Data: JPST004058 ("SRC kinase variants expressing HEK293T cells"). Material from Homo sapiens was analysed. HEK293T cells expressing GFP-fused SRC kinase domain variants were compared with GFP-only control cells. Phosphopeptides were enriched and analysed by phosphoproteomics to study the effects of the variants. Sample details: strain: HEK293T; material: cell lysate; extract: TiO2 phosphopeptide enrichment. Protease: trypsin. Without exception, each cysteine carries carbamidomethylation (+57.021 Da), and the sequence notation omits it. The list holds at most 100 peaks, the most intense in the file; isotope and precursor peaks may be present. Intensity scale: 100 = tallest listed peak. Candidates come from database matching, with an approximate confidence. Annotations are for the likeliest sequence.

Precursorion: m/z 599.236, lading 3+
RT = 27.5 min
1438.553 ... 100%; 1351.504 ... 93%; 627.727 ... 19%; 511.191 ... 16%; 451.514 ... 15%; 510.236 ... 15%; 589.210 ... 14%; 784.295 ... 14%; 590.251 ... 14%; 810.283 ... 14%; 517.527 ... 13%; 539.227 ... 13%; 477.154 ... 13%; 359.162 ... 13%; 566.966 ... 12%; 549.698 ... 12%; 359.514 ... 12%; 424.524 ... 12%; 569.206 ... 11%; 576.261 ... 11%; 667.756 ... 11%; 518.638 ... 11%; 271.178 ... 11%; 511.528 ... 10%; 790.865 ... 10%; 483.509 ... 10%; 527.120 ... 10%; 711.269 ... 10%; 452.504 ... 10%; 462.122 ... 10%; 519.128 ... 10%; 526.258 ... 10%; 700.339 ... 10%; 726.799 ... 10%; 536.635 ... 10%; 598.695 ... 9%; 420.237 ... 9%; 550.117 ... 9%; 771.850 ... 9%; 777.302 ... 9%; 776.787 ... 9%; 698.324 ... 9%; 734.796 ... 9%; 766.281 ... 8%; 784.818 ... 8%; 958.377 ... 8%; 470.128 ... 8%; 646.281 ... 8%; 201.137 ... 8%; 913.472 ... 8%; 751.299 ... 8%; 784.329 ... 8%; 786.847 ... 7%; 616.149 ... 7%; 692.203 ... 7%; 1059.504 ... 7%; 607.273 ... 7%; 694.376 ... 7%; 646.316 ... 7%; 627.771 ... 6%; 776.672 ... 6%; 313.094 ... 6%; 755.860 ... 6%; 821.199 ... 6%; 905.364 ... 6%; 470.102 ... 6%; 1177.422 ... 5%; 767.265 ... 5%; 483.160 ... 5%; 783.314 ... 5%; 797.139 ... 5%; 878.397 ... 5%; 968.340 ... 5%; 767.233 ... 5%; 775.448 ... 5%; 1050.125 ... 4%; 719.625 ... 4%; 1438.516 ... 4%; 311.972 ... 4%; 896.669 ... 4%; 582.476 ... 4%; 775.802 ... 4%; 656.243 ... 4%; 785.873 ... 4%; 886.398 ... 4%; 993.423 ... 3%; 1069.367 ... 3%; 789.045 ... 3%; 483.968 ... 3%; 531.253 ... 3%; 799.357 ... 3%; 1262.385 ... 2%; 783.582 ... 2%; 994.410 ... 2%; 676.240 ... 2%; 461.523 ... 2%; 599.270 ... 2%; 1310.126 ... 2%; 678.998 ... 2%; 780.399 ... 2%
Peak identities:
- 783.314: y5
- 627.727: y8²⁺ +Y(+79.97)EV
- 1351.504: y9 +P
- 1438.553: y10 +S
- 784.295: y11²⁺ +E
- 271.178: y2-NH3
- 766.281: y5-NH3
- 993.423: y7-H2O
- 994.410: y7-NH3
- 711.269: y10-NH3²⁺
- 767.265: b6-H2O
- 470.128: int(PY(+79.97)E)
Top candidate: EVESPY(+79.97)EVHDY(+79.97)IR [0.90]
Theoretical neutral mass: 1794.6903 Da; Precursor neutral mass: 1794.686 Da